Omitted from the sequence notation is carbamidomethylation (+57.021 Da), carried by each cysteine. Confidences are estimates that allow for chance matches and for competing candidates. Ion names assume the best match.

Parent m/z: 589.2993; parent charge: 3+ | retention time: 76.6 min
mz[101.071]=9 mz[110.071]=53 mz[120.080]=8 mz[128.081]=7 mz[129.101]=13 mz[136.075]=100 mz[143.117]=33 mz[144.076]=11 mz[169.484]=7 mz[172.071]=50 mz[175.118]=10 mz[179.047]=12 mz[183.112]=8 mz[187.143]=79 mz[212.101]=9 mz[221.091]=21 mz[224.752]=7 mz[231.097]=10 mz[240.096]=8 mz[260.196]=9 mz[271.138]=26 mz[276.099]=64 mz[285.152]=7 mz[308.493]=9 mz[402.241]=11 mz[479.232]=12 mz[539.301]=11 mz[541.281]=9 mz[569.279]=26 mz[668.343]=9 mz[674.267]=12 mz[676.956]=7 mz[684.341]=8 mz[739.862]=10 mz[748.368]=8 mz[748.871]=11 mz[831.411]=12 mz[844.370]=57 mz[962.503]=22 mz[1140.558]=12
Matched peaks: 175.118 y1 +R, 402.241 y3 +LN, 539.301 y4 +H, 668.343 y5 +E, 1140.558 y9, 684.341 y11++ +QV, 748.368 y12++ +Q, 172.071 b2 +NG, 271.138 b3 +V, 739.862 y12-NH3++, 144.076 a2, 285.152 int. GVQ, 101.071 imm. Q, 110.071 imm. H, 748.871 y12++ 13C
Sequence: NGVQQVTEELEHLNR (secure)
Molecular formula: C73H120N24O27
Precursor error: +0.3 ppm
Share of listed intensity explained: 31%
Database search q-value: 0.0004
Taxon: Brugia malayi
Order not shown by the fragments: N1-G2, Q5-V6, T7-L10, L13-N14

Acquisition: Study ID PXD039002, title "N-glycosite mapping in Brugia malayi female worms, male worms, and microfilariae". Sample origin: Brugia malayi. Experimental condition: material: whole worms; time: adult female; treatment: PNGase F deglycosylation in 18O water; extract: total tryptic peptides (no enrichment). Proteins were subjected to digestion with trypsin. MS instrument: Q Exactive | fragmentation: HCD.